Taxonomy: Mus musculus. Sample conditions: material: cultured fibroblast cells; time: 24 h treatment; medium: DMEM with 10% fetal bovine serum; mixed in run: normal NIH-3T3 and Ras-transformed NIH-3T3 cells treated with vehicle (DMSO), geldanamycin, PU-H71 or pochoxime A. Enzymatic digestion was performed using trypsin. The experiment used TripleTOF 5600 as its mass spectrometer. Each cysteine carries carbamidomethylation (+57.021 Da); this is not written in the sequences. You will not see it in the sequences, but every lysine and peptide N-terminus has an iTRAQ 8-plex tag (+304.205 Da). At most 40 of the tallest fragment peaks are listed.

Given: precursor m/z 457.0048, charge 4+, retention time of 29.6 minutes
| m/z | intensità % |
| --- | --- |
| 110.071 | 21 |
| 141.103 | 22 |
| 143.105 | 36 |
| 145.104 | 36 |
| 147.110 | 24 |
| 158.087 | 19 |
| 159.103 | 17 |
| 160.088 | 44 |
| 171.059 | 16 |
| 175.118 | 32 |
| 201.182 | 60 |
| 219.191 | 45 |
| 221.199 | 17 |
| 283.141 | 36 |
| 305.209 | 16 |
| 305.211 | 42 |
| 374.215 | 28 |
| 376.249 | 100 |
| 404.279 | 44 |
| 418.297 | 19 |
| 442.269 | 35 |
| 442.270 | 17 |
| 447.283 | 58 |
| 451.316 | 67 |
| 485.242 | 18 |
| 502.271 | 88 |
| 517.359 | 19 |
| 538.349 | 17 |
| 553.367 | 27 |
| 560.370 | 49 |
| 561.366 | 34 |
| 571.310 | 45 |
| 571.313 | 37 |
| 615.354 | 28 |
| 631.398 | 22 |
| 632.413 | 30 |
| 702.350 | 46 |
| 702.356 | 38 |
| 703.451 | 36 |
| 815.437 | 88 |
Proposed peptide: HEMLPANLIQAQR, firm
Chemical formula: C72[13C]7H133N24[15N]O22S
Intensity explained: 32%
Backbone bonds with an ion: 8 of 12
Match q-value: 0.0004
Taxon: Mus musculus
Precursor neutral mass: 1823.990 Da
Order not shown by the fragments: P5-L8, A11-Q12
Assignments: {"imm. H": 110.071, "y1": 175.118, "int(PAN)": 283.141, "cleaved tag": 305.211, "y3": 374.215, "b1": 442.270, "y4-NH3": 485.242, "y4": 502.271, "b2": 571.313, "y5": 615.354, "b3": 702.356, "b4": 815.437}